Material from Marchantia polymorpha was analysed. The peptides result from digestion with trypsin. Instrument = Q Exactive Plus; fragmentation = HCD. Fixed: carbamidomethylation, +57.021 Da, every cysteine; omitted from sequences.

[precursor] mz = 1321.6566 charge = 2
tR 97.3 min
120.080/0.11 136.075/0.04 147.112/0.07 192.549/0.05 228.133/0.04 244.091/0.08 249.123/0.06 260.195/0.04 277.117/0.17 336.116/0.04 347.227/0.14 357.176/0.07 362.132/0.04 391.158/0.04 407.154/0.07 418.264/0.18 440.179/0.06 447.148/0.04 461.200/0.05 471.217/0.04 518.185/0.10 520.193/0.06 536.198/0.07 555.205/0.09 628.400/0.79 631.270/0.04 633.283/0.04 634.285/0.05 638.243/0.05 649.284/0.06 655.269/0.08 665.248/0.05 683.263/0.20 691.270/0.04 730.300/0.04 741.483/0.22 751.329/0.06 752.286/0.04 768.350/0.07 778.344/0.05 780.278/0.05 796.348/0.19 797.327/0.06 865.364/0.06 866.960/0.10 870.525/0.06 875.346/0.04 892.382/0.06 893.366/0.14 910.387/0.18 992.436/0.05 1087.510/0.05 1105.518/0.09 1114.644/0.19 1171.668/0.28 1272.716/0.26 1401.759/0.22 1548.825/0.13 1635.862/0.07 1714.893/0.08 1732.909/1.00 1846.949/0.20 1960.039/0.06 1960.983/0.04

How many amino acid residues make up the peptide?
Length: 24 residues.

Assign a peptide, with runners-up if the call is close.
  FEYDGALNPSFETGPFELPIASIK (confidence 0.99)

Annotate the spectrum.
147.112,y1
260.195,y2
347.227,y3
418.264,y4
628.400,y6
741.483,y7
870.525,y8
1114.644,y10
1171.668,y11
1272.716,y12
1401.759,y13
1548.825,y14
1635.862,y15
1732.909,y16
866.960,y16++
1846.949,y17
1960.039,y18
277.117,b2
440.179,b3
555.205,b4
683.263,b6
796.348,b7
910.387,b8
1714.893,y16-H2O
665.248,b6-H2O
778.344,b7-H2O
892.382,b8-H2O
893.366,b8-NH3
249.123,a2
655.269,a6
768.350,a7
228.133,internal LN
244.091,internal DGA
336.116,internal YDG
357.176,internal DGAL
407.154,internal YDGA
461.200,internal PSFE
120.080,imm F
136.075,imm Y

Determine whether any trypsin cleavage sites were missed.
Missed sites: 0.

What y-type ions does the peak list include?
y1, y2, y3, y4, y6, y7, y8, y10, y11, y12, y13, y14, y15, y16, y17 and y18.